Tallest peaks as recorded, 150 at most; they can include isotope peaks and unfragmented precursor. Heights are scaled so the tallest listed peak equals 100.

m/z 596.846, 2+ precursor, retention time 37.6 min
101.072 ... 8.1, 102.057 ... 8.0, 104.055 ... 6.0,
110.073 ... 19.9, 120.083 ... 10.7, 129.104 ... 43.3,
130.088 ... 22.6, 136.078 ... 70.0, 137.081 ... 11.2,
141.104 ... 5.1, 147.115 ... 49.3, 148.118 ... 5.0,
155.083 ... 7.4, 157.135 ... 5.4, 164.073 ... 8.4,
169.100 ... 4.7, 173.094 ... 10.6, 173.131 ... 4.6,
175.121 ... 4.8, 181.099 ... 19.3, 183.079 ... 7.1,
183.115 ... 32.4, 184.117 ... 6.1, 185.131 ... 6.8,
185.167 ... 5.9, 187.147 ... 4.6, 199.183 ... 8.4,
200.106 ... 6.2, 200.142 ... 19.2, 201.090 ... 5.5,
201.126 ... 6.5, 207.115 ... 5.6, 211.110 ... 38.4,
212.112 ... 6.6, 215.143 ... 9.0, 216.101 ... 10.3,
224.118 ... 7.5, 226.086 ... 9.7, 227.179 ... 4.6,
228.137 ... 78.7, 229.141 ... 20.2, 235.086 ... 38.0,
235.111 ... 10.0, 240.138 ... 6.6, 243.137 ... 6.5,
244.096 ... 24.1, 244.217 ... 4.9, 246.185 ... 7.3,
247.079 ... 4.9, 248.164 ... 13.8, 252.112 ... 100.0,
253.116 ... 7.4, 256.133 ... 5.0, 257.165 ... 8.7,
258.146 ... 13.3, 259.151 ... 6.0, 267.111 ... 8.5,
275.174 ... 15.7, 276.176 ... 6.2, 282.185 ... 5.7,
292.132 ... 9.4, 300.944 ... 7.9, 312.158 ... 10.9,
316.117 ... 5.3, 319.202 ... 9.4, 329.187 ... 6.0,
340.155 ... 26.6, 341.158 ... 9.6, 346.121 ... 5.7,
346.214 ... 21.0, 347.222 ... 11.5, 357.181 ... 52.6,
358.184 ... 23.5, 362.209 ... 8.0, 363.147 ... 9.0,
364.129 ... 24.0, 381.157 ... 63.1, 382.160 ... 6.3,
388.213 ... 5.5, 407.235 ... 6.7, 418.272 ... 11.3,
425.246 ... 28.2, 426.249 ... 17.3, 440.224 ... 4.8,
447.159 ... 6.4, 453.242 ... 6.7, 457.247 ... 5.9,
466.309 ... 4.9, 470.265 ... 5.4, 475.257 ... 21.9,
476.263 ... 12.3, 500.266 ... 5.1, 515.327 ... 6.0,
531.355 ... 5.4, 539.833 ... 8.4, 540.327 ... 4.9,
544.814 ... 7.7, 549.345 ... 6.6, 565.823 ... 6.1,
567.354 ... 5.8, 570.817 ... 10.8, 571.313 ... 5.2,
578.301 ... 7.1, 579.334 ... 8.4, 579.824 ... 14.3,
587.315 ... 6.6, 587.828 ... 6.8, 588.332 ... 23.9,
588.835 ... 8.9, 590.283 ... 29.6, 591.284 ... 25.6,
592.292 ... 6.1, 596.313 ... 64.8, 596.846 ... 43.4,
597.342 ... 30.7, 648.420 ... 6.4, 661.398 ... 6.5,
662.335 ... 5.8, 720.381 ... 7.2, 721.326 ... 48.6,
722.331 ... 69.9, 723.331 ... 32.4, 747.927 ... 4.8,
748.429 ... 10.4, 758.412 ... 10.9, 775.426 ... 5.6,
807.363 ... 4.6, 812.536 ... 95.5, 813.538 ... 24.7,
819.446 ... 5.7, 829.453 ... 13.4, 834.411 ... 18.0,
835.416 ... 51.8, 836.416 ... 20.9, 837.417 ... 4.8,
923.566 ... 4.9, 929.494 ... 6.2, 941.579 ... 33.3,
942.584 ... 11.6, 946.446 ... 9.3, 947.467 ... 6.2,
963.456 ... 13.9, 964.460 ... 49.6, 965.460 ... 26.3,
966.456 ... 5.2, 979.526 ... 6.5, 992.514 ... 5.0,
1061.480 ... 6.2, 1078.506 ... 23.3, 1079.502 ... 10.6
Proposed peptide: NHEPALIATVK, probability 99%
Modifications: none
Calculated monoisotopic mass: 1191.6612 Da
Bond coverage: 6 of 10
Source protein: Accessory Sec system protein Asp3 (asp3, A0AB35FZ26)
Species: Leuconostoc gelidum
Order not fixed by the main ion series: N1-H2, P4-L6, A8-T9
Labelled peaks: y1 (147.12), y2 (246.19), y4 (418.27), y5 (531.36), y8 (812.54), y9 (941.58), b2 (252.11), b3 (381.16), b6 (662.34), b7 (775.43), b7^2 (388.21), y1-H2O (129.10), y1-NH3 (130.09), y9-H2O (923.57), b2-NH3 (235.09), b3-H2O (363.15), b3-NH3 (364.13), b9-H2O (929.49), a2 (224.12), precursor-NH3^2 (588.33), precursor^2 (596.85), int. PAL (282.19), int. PALIA (466.31), int. PALIAT (567.35), imm. E (102.06), imm. H (110.07), y1+i (148.12), b2+i (253.12), b3+i (382.16), precursor-NH3^2+i (588.84), y8+i (813.54), y9+i (942.58)
Probably co-isolated: LNELMDEAQK (2+, m/z 595.80): b2 (228.14), y2 (275.17), y3 (346.21), b3 (357.18), b4 (470.27), y4 (475.26), y5 (590.28), y6 (721.33), y7 (834.41), y8 (963.46)

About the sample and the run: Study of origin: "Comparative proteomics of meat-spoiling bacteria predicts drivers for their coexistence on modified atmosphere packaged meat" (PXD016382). Conditions of this sample: material: bacterial cells; medium: meat simulation medium; time: exponential growth phase. enzyme=trypsin. MS instrument: Q Exactive HF-X | fragmentation: HCD.